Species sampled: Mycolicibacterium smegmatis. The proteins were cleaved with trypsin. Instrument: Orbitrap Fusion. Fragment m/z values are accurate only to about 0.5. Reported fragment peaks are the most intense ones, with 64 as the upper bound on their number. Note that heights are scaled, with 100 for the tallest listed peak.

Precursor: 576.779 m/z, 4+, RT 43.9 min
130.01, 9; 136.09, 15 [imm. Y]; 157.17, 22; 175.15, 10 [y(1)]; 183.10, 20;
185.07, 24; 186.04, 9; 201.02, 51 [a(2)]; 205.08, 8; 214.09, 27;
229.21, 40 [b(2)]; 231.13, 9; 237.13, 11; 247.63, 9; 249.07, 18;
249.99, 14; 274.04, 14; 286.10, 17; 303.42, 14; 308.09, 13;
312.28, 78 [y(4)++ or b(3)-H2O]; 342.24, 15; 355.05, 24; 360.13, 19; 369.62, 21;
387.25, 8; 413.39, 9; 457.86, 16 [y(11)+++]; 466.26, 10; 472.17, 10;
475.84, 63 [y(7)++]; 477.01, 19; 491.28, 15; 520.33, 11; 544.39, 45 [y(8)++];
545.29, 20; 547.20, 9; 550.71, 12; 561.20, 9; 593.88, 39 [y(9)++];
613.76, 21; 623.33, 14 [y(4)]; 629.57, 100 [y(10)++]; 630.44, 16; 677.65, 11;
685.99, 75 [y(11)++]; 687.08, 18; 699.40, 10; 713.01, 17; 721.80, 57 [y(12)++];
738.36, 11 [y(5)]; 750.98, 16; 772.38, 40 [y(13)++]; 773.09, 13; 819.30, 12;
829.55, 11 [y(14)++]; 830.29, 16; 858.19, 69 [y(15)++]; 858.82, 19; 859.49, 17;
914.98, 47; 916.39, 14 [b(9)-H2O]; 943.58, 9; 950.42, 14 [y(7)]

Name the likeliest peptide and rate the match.
VETM[Oxidation]LGDTAIAVHPDDERYR
Match confidence: very strong
Other possibilities: n/a